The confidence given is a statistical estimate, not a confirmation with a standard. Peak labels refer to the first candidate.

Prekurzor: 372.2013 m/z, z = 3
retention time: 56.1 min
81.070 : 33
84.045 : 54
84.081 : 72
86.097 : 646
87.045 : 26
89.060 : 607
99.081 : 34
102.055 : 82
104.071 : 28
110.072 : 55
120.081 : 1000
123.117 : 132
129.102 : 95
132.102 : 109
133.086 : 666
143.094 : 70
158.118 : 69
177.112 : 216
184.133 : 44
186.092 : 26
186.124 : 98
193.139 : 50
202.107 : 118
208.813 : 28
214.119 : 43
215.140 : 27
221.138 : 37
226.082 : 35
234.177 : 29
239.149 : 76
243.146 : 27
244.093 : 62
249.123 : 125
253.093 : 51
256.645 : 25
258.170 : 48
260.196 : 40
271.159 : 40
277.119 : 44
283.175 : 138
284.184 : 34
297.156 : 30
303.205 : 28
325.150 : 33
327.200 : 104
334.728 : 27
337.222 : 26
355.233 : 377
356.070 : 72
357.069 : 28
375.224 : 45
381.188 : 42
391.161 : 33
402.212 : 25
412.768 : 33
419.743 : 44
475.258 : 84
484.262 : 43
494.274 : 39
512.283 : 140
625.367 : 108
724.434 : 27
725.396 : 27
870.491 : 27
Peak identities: 132.10 [y1]; 260.20 [y2]; 375.22 [y3]; 512.28 [y4]; 256.65 [y4^2+]; 625.37 [y5]; 724.43 [y6]; 419.74 [y7^2+]; 484.26 [y8^2+]; 277.12 [b2]; 391.16 [b3]; 494.27 [y4-H2O]; 475.26 [y8-H2O^2+]; 249.12 [a2]; 327.20 [int(NVI)]; 381.19 [int(HDK)]; 84.05 [immonium E-H2O]; 84.08 [immonium K-NH3]; 86.10 [immonium L/I]; 102.06 [immonium E]; 110.07 [immonium H]; 120.08 [immonium F]
Match: FENVIHDKL
Conf.: 0.99
Elemental formula: C51H79N13O15 | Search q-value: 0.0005 | Precursor neutral mass: 1113.582 Da | Order taken from the database: none

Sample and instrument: The sample was sourced from Homo sapiens. Sample details: strain: HMy2.C1R transfected with HLA-B*40:02; material: B lymphoblastoid cells; extract: HLA class I-bound peptides (W6/32 immunoaffinity, acid elution). Digestion: none; peptides measured without protease treatment. Spectra were recorded on Q Exactive using HCD fragmentation.